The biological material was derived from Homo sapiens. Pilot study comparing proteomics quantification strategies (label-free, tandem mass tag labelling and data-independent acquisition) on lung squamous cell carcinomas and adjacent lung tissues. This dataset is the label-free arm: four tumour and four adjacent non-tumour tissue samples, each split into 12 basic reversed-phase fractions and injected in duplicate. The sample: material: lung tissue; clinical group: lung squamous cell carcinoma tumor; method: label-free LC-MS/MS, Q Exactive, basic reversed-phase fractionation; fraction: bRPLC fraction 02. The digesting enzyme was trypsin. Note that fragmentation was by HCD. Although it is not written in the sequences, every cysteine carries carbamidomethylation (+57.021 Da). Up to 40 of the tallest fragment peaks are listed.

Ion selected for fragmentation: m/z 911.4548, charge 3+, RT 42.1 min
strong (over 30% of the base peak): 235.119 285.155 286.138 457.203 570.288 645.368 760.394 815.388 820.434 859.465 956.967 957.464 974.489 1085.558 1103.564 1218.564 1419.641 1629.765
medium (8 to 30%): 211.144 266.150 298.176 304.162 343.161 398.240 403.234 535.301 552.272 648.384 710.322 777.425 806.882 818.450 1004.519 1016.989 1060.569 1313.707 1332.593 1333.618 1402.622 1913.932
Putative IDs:
- (+43.01)-EIGNLLHPSVPISNDEDVDNKVER 99%
PTMs: carbamylation on the N-terminus
Monoisotopic mass: 2731.3413 Da
Precursor mass error: +0.5 ppm
Matched intensity: 83%
Bond coverage: 17 of 23
Source protein: Serine--tRNA ligase, cytoplasmic (SARS1, P49591)
Protein's organism: Homo sapiens
Observed mass: 2731.343 Da
Matched peaks: {"211.14": "internal-PI", "235.12": "internal-HP", "285.16": "internal-IGN", "286.14": "b2", "298.18": "internal-PIS", "304.16": "y2", "343.16": "b3", "398.24": "internal-IGNL", "403.23": "y3", "457.20": "b4", "552.27": "y9^2", "570.29": "b5", "645.37": "y5", "710.32": "y12^2", "760.39": "y6", "806.88": "y14-NH3^2", "815.39": "y14^2", "820.43": "b7", "859.47": "y7", "956.97": "y17^2", "957.46": "y8-NH3", "974.49": "y8", "1004.52": "b9", "1016.99": "y18-NH3^2", "1085.56": "b10-H2O", "1218.56": "y10", "1313.71": "b12", "1332.59": "y11", "1402.62": "y12-NH3", "1419.64": "y12", "1629.77": "y14"}